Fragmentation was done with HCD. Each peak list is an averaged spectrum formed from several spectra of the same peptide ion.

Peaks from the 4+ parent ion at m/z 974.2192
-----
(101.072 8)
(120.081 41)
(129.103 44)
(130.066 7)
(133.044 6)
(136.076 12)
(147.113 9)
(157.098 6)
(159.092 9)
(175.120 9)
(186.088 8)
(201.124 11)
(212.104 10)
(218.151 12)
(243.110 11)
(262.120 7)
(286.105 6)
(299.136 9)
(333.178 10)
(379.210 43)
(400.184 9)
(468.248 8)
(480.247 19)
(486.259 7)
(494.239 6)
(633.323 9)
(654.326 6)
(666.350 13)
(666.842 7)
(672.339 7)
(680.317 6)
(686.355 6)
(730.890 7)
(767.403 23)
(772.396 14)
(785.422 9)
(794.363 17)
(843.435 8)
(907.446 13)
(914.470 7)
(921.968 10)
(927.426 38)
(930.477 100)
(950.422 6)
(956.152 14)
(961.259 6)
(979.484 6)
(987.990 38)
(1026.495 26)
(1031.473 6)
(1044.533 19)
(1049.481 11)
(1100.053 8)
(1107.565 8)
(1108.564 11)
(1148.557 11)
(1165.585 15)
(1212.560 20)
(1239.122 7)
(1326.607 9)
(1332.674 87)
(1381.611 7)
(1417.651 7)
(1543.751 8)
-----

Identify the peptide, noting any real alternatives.
EVKEWLEC[Carbamidomethyl]SAGQFNQIDPNSTKPQSLINWDGFR
Certainty: 99%
Also possible: none

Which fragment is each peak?
mz,ion
930.477,y16(2+)
1332.674,y11
379.210,y3
120.081,immonium F
987.990,y17(2+)
1044.533,y18(2+)
794.363,y6
1165.585,y20(2+)
907.446,y7
243.110,int(NQ)
1108.564,y19(2+)
201.124,a2
212.104,int(PN)
921.968,y16-NH3(2+)
785.422,b6
175.120,y1
400.184,int(PNST)
159.092,immonium W
299.136,int(PNS)
186.088,int(GQ)
1107.565,y9
101.072,immonium Q
468.248,b4-H2O
1100.053,y19-NH3(2+)
262.120,int(FN)
1239.122,y21(2+)
666.842,y11(2+)
730.890,y12(2+)
1417.651,b12
914.470,b7
486.259,b4
672.339,b5
654.326,b5-H2O
494.239,y4
680.317,y5
133.044,immonium C(cam)
979.484,y17-NH3(2+)

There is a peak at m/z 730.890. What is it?
The ion y12(2+) accounts for m/z 730.890: the last 12 residues (KPQSLINWDGFR), charge 2+.

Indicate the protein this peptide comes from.
2',3'-cyclic-nucleotide 2'-phosphodiesterase/3'-nucleotidase (cpdB, P08331), residues 453 to 485.